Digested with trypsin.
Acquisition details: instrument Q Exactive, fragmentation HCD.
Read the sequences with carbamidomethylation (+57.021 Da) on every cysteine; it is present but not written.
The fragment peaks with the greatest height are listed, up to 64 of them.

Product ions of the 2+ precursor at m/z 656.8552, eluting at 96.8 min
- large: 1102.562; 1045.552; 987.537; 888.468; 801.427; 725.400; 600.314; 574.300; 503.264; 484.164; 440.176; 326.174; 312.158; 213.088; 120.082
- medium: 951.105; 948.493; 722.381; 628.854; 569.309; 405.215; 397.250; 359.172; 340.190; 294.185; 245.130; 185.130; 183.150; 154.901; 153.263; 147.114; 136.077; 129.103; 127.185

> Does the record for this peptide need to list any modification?
No reportable modification.

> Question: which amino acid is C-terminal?
Lysine (K).

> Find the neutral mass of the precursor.
1311.696 Da. Working: subtract the proton mass 1.00728 from the m/z, then multiply by 2.

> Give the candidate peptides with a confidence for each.
LPDVYGVFQFK (99%)

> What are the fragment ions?
- y7, 888.468
- int. PD, 213.088
- y6, 725.400
- y9, 1102.562
- int. PDV, 312.158
- Imm-F, 120.082
- y8, 987.537
- b3, 326.174
- y10 2+, 600.314
- a2, 183.150
- y4, 569.309
- y1-H2O, 129.103
- y1, 147.114
- Imm-Y, 136.077
- y2, 294.185
- y3-NH3, 405.215

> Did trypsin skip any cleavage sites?
None.